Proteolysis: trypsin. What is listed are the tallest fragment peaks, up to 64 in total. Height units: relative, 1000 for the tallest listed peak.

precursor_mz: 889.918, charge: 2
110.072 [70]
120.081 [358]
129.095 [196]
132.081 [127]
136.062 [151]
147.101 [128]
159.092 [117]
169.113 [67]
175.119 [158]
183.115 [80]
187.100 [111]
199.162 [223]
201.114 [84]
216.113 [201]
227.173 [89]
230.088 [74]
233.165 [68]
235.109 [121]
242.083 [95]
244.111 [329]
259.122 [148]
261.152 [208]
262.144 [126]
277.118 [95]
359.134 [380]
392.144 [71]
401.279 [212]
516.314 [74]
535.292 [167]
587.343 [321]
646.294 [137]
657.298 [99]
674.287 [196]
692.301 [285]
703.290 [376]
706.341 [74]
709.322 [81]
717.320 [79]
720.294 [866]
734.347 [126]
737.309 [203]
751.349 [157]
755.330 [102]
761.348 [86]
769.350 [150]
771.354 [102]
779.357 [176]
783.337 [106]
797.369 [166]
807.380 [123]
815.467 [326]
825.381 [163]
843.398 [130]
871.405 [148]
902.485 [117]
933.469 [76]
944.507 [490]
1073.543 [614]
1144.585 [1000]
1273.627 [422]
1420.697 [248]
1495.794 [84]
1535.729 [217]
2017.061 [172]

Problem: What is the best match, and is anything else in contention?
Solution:
  GWDFEAEELDADLLR (99%)

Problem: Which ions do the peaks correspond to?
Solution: Imm-F = 120.081, Imm-W = 159.092, y1 = 175.119, a2 = 216.113, b2 = 244.111, internal-FE = 277.118, b3 = 359.134, internal-DFE = 392.144, y4 = 516.314, y5 = 587.343, y7 = 815.467, y8 = 944.507, y9 = 1073.543, y10 = 1144.585, y11 = 1273.627, y12 = 1420.697, y13 = 1535.729

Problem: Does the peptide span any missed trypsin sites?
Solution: Missed cleavages: none.

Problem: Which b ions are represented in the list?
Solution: b2 and b3.